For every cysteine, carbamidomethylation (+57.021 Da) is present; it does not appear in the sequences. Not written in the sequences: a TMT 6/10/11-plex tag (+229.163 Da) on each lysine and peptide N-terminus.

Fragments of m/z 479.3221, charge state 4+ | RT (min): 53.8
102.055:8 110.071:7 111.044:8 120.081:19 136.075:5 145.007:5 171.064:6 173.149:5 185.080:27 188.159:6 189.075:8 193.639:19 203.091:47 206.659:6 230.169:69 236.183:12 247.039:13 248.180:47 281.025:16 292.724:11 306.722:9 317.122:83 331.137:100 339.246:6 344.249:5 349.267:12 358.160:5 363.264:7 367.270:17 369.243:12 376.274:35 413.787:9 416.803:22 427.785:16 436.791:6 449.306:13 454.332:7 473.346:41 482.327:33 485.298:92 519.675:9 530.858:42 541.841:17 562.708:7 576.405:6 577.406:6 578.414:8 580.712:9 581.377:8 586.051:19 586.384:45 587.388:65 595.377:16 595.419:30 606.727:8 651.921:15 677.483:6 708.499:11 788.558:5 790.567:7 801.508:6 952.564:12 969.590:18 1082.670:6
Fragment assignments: y1 at 376.274 | y2++ at 367.270 | y3++ at 416.803 | y4++ at 473.346 | y5++ at 530.858 | y6++ at 595.377 | y7++ at 651.921 | b1++ at 193.639 | b3++ at 306.722 | b4++ at 363.264 | b5++ at 427.785 | b6 at 969.590 | b6++ at 485.298 | b7 at 1082.670 | b7++ at 541.841 | b2-NH3 at 482.327 | b4-NH3 at 708.499 | b6-NH3 at 952.564 | int. LED at 358.160 | E immonium at 102.055 | tag ion at 230.169
Candidates:
1. RLLLEDLVKK [0.99]
PTMs: only the fixed ones | Theoretical neutral mass: 1913.2646 Da | Precursor error: -2.8 ppm | Matched intensity: 41% | Backbone bonds with an ion: 8 of 9 | From protein: Acetyl-CoA carboxylase 1 (Acaca, Q5SWU9) | Protein positions: 2220-2229 | Order taken from the database: none

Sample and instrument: Sample species: Mus musculus. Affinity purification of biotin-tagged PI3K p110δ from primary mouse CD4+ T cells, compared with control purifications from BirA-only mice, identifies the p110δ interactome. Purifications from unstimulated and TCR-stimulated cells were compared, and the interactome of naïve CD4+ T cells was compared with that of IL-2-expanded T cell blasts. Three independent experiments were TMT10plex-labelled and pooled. Conditions of this sample: material: CD4+ T cell blasts; extract: streptavidin affinity purification; mixed: p110δ-AviTag vs control pull-down, unstimulated vs TCR-stimulated. Protease for the digest: trypsin. Instrument: Q Exactive Plus (fragmentation by HCD).